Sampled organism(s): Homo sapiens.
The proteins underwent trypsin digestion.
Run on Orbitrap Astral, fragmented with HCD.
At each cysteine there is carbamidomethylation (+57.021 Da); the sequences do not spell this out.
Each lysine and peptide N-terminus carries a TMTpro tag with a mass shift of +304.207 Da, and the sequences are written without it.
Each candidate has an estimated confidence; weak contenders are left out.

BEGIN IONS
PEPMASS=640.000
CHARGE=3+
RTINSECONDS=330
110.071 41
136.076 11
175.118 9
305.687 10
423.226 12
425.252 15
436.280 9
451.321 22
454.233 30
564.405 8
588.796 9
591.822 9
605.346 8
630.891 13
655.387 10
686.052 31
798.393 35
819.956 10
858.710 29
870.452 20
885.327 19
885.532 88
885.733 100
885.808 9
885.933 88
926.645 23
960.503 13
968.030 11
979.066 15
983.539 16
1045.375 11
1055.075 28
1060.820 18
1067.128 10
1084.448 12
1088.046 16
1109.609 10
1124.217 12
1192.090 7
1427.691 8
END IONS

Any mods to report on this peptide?
No modifications to list.

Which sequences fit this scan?
WFCHIQHYPGIR
Match probability: 99%

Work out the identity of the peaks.
110.071 [immonium H] | 136.076 [immonium Y] | 175.118 [y1] | 425.252 [y4-17] | 588.796 [b6^2] | 605.346 [y5] | 798.393 [b3] | 870.452 [y7] | 983.539 [y8] | 1427.691 [y11]

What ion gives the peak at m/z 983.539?
The signal at m/z 983.539 is annotated y8: the last 8 residues (IQHYPGIR), charge 1+.

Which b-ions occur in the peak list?
b3 and b6.

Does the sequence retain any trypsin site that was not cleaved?
The peptide contains none.